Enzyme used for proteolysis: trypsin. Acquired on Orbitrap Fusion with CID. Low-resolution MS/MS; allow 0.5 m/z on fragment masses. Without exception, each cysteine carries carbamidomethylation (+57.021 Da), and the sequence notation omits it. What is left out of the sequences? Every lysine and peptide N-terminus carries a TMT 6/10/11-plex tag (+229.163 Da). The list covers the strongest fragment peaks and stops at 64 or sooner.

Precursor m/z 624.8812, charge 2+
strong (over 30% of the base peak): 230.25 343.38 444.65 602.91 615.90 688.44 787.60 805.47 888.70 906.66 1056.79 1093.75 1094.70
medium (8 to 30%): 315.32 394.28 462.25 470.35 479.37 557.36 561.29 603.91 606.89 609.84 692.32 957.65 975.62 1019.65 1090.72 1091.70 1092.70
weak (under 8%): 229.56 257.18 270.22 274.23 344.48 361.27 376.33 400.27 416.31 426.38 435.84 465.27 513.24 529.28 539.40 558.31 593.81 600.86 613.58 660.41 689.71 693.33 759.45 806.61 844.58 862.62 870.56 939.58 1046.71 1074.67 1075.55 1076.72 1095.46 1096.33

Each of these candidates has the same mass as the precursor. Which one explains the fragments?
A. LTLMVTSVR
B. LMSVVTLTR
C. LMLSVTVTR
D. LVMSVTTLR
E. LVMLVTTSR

A: LTLMVTSVR.

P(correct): 0.99
Interpreted peaks: 274.23: y2, 361.27: y3, 462.25: y4, 561.29: y5, 692.32: y6, 805.47: y7, 906.66: y8, 343.38: b1, 557.36: b3, 688.44: b4, 787.60: b5, 888.70: b6, 975.62: b7, 1074.67: b8, 257.18: y2-NH3, 394.28: y7-H2O^2, 426.38: b2-H2O, 539.40: b3-H2O, 870.56: b6-H2O, 957.65: b7-H2O, 315.32: a1, 416.31: a2, 1046.71: a8, 615.90: p-H2O^2, 558.31: b3 isotope, 693.33: y6 isotope, 806.61: y7 isotope